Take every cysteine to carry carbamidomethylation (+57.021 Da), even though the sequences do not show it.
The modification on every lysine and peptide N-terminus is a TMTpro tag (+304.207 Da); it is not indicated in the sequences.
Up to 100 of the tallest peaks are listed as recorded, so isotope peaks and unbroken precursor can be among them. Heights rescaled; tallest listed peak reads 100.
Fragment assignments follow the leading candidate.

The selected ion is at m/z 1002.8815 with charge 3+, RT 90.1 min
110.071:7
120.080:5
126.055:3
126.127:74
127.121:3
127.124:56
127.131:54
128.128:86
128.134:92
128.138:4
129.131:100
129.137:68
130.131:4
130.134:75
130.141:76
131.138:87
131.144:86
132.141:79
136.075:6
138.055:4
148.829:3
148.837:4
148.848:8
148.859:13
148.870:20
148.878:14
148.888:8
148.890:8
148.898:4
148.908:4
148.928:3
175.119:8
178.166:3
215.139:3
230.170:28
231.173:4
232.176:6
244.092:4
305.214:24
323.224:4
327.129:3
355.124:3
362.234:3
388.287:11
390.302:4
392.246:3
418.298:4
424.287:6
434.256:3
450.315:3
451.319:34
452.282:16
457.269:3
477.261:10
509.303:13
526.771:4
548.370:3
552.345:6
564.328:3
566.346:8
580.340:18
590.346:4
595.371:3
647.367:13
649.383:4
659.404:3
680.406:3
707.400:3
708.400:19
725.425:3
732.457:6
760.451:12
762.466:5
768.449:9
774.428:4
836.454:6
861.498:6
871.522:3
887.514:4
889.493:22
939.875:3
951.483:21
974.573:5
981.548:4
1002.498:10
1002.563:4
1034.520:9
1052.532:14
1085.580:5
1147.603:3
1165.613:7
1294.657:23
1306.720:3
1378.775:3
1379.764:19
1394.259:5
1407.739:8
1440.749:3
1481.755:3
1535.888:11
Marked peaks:
y(1)+ +K: 451.319
y(2)+ +D: 566.346
b(1)+ +F: 452.282
b(2)+ +G: 509.303
b(3)+ +A: 580.340
b(4)+ +Q: 708.400
b(5)+ +Q: 836.454
b(6)+ +D: 951.483
b(7)+ +T: 1052.532
b(8)+ +I: 1165.613
b(9)+ +E: 1294.657
b(10)+ +I: 1407.739
y(3)-CH4SO+: 649.383
y(4)-CH4SO+: 762.466
y(8)-CH4SO+: 1535.888
b(7)-H2O+: 1034.520
b(8)-H2O+: 1147.603
a(1)+: 424.287
a(3)+: 552.345
a(4)+: 680.406
parent-CH4SO+++: 981.548
PEK internal: 659.404
PEKD internal: 774.428
PEKDL internal: 887.514
immonium F: 120.080
intact tag: 305.214
reporter ion: 126.127
reporter ion: 127.121
reporter ion: 127.124
reporter ion: 127.131
reporter ion: 128.128
reporter ion: 128.134
reporter ion: 128.138
reporter ion: 129.131
reporter ion: 129.137
reporter ion: 130.131
reporter ion: 130.134
reporter ion: 130.141
reporter ion: 131.138
reporter ion: 131.144
reporter ion: 132.141
Hits:
- FGAQQDTIEIPEKDLM[Oxidation]DK (confident)
PTMs: oxidation on M16
Elemental formula: C114[13C]21H219N25[15N]6O42S
Calculated monoisotopic mass: 3005.6201 Da
Backbone bonds with an ion: 12 of 17
Species: Mus musculus
Measured neutral mass: 3005.623 Da
Stretches of unproven order: P11-M16

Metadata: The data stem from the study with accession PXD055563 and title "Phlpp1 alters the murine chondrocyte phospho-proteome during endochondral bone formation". The biological material was derived from Mus musculus. Recorded for this sample: material: chondrocytes; extract: total protein (unenriched); fraction: 02. Cleaved with trypsin. These spectra were measured on Orbitrap Fusion Lumos.